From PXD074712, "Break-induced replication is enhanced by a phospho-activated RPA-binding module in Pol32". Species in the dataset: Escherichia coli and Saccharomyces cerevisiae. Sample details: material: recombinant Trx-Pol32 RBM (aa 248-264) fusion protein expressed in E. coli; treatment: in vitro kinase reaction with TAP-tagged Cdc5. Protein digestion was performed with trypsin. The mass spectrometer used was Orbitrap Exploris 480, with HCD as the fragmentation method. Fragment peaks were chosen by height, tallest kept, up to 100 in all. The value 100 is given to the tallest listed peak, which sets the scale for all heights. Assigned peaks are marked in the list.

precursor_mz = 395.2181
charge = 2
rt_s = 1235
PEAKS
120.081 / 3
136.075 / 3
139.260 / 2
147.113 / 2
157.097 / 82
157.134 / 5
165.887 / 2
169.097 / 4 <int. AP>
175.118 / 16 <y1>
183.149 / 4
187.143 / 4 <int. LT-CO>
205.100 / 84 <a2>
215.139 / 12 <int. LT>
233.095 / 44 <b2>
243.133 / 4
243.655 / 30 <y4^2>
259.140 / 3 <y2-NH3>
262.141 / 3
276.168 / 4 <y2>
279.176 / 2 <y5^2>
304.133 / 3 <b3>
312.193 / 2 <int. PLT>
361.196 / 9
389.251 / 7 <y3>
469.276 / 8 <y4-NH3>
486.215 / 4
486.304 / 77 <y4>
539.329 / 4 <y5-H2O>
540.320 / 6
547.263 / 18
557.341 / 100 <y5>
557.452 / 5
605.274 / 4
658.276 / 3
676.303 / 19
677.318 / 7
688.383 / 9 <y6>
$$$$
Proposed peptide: TMAPLTR, probability 99%
Modified residues: none
Calculated mass: 788.4215 Da
Bond coverage: 6 of 6
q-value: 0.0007
Measured neutral mass: 788.422 Da
Order taken from the database: none